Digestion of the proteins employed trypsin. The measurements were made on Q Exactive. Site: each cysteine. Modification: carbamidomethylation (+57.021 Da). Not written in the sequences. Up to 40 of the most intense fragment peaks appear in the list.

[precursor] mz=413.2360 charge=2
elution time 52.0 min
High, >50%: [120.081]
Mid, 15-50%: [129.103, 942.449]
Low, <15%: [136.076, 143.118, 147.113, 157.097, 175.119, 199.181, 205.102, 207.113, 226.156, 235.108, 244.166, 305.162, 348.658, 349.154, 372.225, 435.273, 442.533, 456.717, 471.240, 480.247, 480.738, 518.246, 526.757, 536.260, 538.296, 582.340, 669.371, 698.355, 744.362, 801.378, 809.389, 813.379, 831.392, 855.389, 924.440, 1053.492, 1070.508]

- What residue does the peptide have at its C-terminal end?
  That is arginine (R).

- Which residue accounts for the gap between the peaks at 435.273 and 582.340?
  The interval measures 147.067 and matches phenylalanine (F), residue mass 147.068.

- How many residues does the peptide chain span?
  Residue count: 7.

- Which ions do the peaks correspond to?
  120.081 = imm(F), 129.103 = a2, 157.097 = b2, 175.119 = y1, 207.113 = int SF-CO, 235.108 = int SF, 305.162 = y2-NH3, 435.273 = y3, 582.340 = y4, 669.371 = y5

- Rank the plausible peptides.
  GVSFIFR
Assignment confidence: 98%
Alternative assignments: none in contention